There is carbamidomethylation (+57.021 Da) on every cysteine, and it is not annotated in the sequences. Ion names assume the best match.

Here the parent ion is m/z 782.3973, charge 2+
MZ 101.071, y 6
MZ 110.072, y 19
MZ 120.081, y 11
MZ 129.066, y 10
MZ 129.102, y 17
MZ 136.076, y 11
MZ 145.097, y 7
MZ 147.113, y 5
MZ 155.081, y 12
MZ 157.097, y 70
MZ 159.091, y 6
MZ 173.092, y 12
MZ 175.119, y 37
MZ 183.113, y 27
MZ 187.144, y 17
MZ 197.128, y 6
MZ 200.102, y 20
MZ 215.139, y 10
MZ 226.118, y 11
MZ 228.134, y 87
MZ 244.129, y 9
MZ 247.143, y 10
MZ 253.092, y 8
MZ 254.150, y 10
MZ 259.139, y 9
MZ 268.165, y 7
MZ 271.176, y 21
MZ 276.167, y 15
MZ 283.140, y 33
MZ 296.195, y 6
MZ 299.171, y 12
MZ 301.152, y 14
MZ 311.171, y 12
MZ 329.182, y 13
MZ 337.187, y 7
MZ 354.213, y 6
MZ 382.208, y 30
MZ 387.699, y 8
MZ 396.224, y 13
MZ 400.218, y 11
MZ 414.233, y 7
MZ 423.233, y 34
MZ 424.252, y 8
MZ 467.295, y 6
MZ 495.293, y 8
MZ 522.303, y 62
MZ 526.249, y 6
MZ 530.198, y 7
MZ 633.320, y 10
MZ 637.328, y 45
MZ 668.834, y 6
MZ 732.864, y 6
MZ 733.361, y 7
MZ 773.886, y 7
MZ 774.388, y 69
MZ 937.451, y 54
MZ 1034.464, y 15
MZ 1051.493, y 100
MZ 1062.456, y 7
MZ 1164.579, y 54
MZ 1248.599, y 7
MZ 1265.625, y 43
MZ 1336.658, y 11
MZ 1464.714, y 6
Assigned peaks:
y1 +R	175.119
y2 +T	276.167
y3 +F	423.233
y4 +V	522.303
y5 +D	637.328
y6 +H	774.388
y7 +Y	937.451
y8 +N	1051.493
y8(2+)	526.249
y9 +L	1164.579
y10 +T	1265.625
y10(2+)	633.320
y11 +A	1336.658
y11(2+)	668.834
y13 +GA	1464.714
y13(2+)	732.864
b2 +VG	157.097
b3 +A	228.134
b4 +A	299.171
b5 +T	400.218
y2-NH3	259.139
y8-NH3	1034.464
y10-NH3	1248.599
b5-H2O	382.208
b6-H2O	495.293
a2	129.102
a4	271.176
precursor-NH3(2+)	773.886
internal GA-CO	101.071
internal GA	129.066
internal AT-CO	145.097
internal AT-H2O	155.081
internal AT	173.092
internal TL-CO	187.144
internal TL-H2O	197.128
internal GAA	200.102
internal TL	215.139
internal AAT-H2O	226.118
internal AAT	244.129
internal VF	247.143
internal HD	253.092
internal GAAT	301.152
internal TLN-H2O	311.171
internal TLN	329.182
internal NYHD	530.198
immonium H	110.072
immonium F	120.081
immonium Y	136.076
y13(2+) M+1	733.361
Hits:
1) VGAATLNYHDVFTR - 0.99
Theoretical neutral mass: 1562.7841 Da; Cleavages seen: 13 of 13; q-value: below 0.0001; Source protein: Chlorophyll synthesis pathway protein BchC (L490_0932, A0ABR4RH52); Location: 35-48; Species: Bordetella bronchiseptica; Measured neutral mass: 1562.780 Da; Residues whose order the peaks leave open: none

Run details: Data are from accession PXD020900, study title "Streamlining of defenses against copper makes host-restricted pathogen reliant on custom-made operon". The sample is from Bordetella bronchiseptica. Experimental condition: material: cells; medium: Stainer-Scholte medium. Cleavage enzyme: trypsin. Note that the instrument was Q Exactive.